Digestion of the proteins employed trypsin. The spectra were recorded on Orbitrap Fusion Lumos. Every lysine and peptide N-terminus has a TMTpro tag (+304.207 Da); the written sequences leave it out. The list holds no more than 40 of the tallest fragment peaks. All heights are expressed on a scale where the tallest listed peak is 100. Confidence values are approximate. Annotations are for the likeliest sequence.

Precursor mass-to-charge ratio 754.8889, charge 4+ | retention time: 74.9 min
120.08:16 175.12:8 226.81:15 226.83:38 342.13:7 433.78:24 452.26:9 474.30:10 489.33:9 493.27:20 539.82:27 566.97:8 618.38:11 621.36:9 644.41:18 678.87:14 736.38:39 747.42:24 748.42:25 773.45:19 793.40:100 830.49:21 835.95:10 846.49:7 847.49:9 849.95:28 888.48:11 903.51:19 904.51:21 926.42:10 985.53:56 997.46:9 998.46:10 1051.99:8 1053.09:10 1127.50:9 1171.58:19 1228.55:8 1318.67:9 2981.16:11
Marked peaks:
- 175.12: y1 +R
- 474.30: y4 +VIS
- 644.41: y6 +GI
- 773.45: y7 +E
- 888.48: y8 +D
- 985.53: y9 +P
- 493.27: y9^2+
- 1171.58: y11 +GE
- 1318.67: y12 +F
- 433.78: b2^2+ +EK
- 539.82: b4^2+ +PD
- 621.36: b5^2+ +Y
- 678.87: b6^2+ +D
- 736.38: b7^2+ +D
- 793.40: b8^2+ +N
- 849.95: b9^2+ +L
- 342.13: internal EPD
- 120.08: imm. F
Rank 1: EKPDYDDNLFGEPDEGIVISR (confidence 99%)
Mods: only the fixed ones
Chemical formula: C121[13C]14H208N28[15N]4O45
Calculated monoisotopic mass: 3015.5322 Da
Intensity explained: 59%
Backbone bonds with an ion: 14 of 20
Neutral mass: 3015.526 Da
Order taken from the database: E1-K2, P3-D4, G11-E12, G16-I17, V18-S20